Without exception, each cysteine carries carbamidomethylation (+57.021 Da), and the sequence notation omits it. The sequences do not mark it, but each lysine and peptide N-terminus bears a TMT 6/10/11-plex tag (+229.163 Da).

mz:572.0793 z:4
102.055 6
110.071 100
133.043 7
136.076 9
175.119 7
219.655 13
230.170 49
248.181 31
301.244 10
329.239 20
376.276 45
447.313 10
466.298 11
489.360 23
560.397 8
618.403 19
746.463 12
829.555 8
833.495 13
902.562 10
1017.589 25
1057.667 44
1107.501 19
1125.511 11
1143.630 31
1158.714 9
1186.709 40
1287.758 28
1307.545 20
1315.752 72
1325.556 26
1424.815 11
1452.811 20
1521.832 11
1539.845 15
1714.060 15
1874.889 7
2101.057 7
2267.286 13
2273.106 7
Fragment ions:
- Imm-E, 102.055
- Imm-H, 110.071
- tag ion, 230.170
- y1, 376.276
- y2, 489.360
- y3, 618.403
- y4, 746.463
- b3, 829.555
- y5, 833.495
- b5, 1057.667
- a6, 1158.714
- b6, 1186.709
- a7, 1287.758
- b7, 1315.752
- a8, 1424.815
- b8, 1452.811
- b9-H2O, 1521.832
- b9, 1539.845
Leading candidate: LKELDEEHSQELK
Estimated confidence: almost certain, 99%
Mods: only the fixed ones
Chemical formula: C92[13C]12H172N21[15N]3O32
Matched intensity: 63%
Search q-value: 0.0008
Protein match: STE20-like serine/threonine-protein kinase (SLK, Q9H2G2)
Position in protein: 1164-1176
Order taken from the database: L1-E3, L4-D5

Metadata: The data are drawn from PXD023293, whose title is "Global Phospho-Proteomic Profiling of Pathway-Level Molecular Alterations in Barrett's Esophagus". The origin of the sample is Homo sapiens. The sample: material: esophageal biopsy; multiplexed: Barrett's esophagus, paired adjacent normal and non-Barrett's control biopsies. The proteins had been digested by trypsin. Measured on Q Exactive HF-X. Fragment peaks have been charge-reduced to 1+ wherever their charge could be determined.